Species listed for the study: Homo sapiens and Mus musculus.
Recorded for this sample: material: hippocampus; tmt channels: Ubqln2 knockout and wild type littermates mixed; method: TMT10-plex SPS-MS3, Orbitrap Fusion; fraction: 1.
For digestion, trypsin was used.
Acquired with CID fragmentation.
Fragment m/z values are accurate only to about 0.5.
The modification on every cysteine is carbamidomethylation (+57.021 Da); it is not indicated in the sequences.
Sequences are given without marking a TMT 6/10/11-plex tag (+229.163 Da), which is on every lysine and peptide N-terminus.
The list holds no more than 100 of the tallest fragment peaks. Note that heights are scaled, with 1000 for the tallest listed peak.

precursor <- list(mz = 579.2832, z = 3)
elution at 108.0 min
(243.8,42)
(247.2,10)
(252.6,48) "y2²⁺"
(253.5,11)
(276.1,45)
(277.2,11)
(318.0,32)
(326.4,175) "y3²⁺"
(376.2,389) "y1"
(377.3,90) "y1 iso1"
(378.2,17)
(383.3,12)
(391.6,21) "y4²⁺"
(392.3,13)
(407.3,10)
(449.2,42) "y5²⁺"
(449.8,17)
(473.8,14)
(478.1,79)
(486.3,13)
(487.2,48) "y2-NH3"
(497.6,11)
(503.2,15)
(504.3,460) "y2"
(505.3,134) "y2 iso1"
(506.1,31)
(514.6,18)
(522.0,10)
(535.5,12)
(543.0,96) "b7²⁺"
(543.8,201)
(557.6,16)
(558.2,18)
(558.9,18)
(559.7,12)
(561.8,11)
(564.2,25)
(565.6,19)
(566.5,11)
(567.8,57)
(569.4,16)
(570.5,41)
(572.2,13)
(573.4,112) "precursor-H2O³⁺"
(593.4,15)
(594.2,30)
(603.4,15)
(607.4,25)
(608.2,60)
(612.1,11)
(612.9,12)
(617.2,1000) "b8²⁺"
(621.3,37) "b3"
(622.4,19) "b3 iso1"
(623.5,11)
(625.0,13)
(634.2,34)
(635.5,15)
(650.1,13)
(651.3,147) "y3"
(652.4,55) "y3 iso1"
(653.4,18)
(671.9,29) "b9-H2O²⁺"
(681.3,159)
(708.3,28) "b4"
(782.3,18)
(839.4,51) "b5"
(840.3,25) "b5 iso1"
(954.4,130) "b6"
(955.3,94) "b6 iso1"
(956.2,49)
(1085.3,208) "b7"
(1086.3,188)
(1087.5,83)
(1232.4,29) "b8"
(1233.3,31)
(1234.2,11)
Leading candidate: MEMSMDMFQK
How sure: near certain, 99%
Modified residues: only the fixed ones; Calculated mass: 1734.8219 Da; Share of listed intensity explained: 67%; Bond coverage: 7 of 9; Precursor neutral mass: 1734.828 Da; Order not fixed by the main ion series: M1-M3